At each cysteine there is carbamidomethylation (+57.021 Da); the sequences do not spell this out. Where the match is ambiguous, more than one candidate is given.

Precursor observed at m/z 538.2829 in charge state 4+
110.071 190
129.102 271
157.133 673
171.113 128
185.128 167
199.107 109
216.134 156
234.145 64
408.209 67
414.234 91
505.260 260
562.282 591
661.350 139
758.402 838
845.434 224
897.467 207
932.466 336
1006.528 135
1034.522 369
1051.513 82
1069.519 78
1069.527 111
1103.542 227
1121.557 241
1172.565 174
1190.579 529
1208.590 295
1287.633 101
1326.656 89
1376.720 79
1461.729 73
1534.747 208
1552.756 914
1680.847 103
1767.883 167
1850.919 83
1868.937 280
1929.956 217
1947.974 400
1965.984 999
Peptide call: ALPTSKPEGSLHSSPVGPSSSK
Chance of being right: 99%
Monoisotopic mass: 2149.1015 Da; Explained intensity: 74%; Precursor neutral mass: 2149.102 Da
Interpreted peaks: 110.071 = immonium H, 129.102 = y1-H2O, 157.133 = a2, 171.113 = int(PT-CO), 185.128 = b2, 199.107 = int(PT), 216.134 = y2-H2O, 234.145 = y2, 408.209 = y4, 414.234 = int(PTSK), 505.260 = y5, 562.282 = y6, 661.350 = y7, 758.402 = y8, 845.434 = y9, 932.466 = y10, 1051.513 = y11-H2O, 1069.527 = y11, 1326.656 = y14, 1534.747 = y16-H2O, 1552.756 = y16, 1680.847 = y17, 1767.883 = y18, 1850.919 = y19-H2O, 1868.937 = y19, 1947.974 = y20-H2O, 1965.984 = y20

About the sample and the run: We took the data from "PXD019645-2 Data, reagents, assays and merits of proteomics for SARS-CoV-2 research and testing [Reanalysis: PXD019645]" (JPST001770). Proteins were subjected to digestion with trypsin. Note that the instrument was Orbitrap Fusion Lumos.